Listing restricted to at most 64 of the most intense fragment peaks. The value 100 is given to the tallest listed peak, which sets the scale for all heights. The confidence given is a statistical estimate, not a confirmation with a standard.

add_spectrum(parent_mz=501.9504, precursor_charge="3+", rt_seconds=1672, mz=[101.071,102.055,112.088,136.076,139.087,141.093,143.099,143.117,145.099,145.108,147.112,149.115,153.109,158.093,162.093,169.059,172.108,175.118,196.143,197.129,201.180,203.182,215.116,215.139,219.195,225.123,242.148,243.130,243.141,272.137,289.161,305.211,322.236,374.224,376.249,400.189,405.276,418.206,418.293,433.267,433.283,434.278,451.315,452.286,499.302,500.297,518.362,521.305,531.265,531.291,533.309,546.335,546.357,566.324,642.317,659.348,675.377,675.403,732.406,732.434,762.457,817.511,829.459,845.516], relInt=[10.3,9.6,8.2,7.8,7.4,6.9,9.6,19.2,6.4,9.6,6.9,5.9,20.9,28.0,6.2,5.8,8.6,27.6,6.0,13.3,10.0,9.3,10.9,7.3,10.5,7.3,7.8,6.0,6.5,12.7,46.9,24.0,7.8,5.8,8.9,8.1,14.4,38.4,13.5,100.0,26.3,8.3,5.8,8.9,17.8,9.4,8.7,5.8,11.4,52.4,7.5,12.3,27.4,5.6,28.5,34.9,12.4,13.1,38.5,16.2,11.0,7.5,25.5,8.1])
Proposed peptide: (+304.21)-QLEGLQLEGGR
Confidence in the match: 99%
Close rivals: -
Formula: C57[13C]7H110N19[15N]O21 | Calculated mass: 1502.8360 Da | Error: -4.4 ppm | Intensity explained: 60% | Bonds covered: 9 of 10 | Protein match: Keratin, type II cytoskeletal 7 (KRT7, A0ABI8AL73) | Organism: Felis catus | Observed mass: 1502.829 Da | Residues whose order the peaks leave open: none
Peak assignments: 433.267 is b1, 531.291 is y5, 289.161 is y3, 732.406 is b4, 418.206 is y4, 659.348 is y6, 642.317 is y6-NH3, 158.093 is y1-NH3, 175.118 is y1, 546.357 is b2, 829.459 is y8, 305.211 is tag ion, 405.276 is a1, 675.403 is b3, 272.137 is y3-NH3, 215.116 is y2-NH3, 101.071 is imm. Q, 102.055 is imm. E, 518.362 is a2, 112.088 is imm. R-NH3, 400.189 is y4-H2O, 845.516 is b5, 242.148 is int. LQ, 817.511 is a5

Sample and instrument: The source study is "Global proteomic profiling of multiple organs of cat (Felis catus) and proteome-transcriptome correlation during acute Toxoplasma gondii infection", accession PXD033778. Organism: Felis catus. Recorded for this sample: time: 7 days post-infection. The sample was digested using trypsin. Acquisition was done on TripleTOF 5600.